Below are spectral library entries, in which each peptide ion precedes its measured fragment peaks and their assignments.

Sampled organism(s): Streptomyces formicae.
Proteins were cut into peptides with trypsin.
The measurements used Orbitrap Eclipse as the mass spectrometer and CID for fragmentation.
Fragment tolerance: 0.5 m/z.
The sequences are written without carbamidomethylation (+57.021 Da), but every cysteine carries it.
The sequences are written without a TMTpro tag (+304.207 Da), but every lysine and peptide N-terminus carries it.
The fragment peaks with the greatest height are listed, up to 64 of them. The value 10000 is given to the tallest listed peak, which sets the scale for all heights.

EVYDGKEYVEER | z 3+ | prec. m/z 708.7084
304.18,774(y2) 305.16,200 433.16,136
434.25,349(b1) 533.33,380(b2) 575.33,165
621.88,321 650.89,207(b6++) 656.93,510
657.51,10000(y8++) 658.53,239 668.29,139
670.46,218 673.56,321 682.46,141
686.98,452 687.44,836 690.14,154
690.81,177 691.86,179 693.45,172
694.26,161 695.34,488(y5) 696.32,403
697.47,130 714.83,122 715.31,188
796.26,212 796.94,330 797.29,166
810.32,185 811.42,4189(b4) 812.45,1133(b4 M+1)
846.24,1246(y11++ or b9++) 846.96,303 897.30,154
910.47,286 910.93,2057(b10++) 911.45,1135
947.95,372 948.47,303 974.86,340
975.46,1257(b11++) 975.97,735 976.89,239
981.96,587 982.47,2200 982.99,1691
983.49,967 983.95,2343 984.43,3538
984.93,2686 985.44,2917 985.97,497
997.97,302 998.45,225 1010.51,179
1156.52,244 1157.58,154 1158.57,181
1159.49,150 1260.58,127 1313.72,327(y8)
1314.65,164(y8 M+1)
Confidence: 99%

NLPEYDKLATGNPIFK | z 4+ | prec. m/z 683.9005
404.78,2957(y4++) 405.34,537 451.32,3538(y1)
461.80,402 490.27,1674(y6++) 490.71,510
528.06,2605 551.62,2634 552.08,1344
576.16,443 579.33,584 585.45,3682
597.40,415 597.91,428 598.43,10000(y2)
599.40,1968(y2 M+1) 627.17,539 627.71,513
636.29,1058 636.64,865 636.99,426
642.17,931 642.50,741 642.84,1050
649.02,495 659.56,586 668.10,515
668.54,692 668.93,638 669.23,442
674.64,1411 675.10,1687 697.52,1464
703.21,648 706.56,2881 707.12,1263
711.45,944(y3) 712.28,1584 712.75,1893
727.72,527 734.88,1005(b7++ or y14+++) 735.34,543
755.63,417 761.03,419 761.41,654
761.73,700 791.47,1255(b8++ or y4-NH3) 792.00,367
808.52,2607(y4) 809.51,765(y4 M+1) 826.89,1713(b9++)
827.35,1658 877.49,1554(b10++) 878.00,535
905.99,1157(b11++) 906.47,1045 940.45,410
954.48,698 955.01,407 962.46,440
962.98,5210(b12++) 963.49,4336 964.07,706
979.61,419(y6)
Confidence: 99%

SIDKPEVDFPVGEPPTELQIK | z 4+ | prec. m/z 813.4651
383.22,132 407.20,197 425.24,318
451.32,3450(y1) 452.26,677(y1 M+1) 526.70,157
538.31,487 539.25,136 564.46,2201(y2)
565.43,524(y2 M+1) 606.30,250 606.82,524
607.55,196 612.92,137 615.34,2468(y8++)
615.99,1964 620.40,138 666.32,1442
667.34,551 689.33,204 689.95,209
692.50,1173(y3) 693.48,321(y3 M+1) 708.44,317(y10++)
709.09,170 746.87,718 747.43,282
747.92,141 778.37,240 778.76,126
779.33,477 787.06,137 787.62,263(y4-H2O)
805.55,376(y4) 820.41,720 821.04,1009
852.40,263 853.80,611 854.52,368
896.64,745 897.17,357 918.49,1271
918.99,1272(b11++) 919.54,487 934.55,10000(y5)
935.82,235 946.95,212 947.47,317
1011.02,235 1011.53,7354 1011.99,7896(b13++)
1012.56,3181 1048.51,239 1060.54,124
1159.04,128 1159.55,150 1223.62,329(b17++)
1224.12,404 1224.63,195 1229.70,275(y8)
1230.65,162(y8 M+1) 1280.13,224(b18++) 1280.64,427
1281.11,248
Confidence: 99%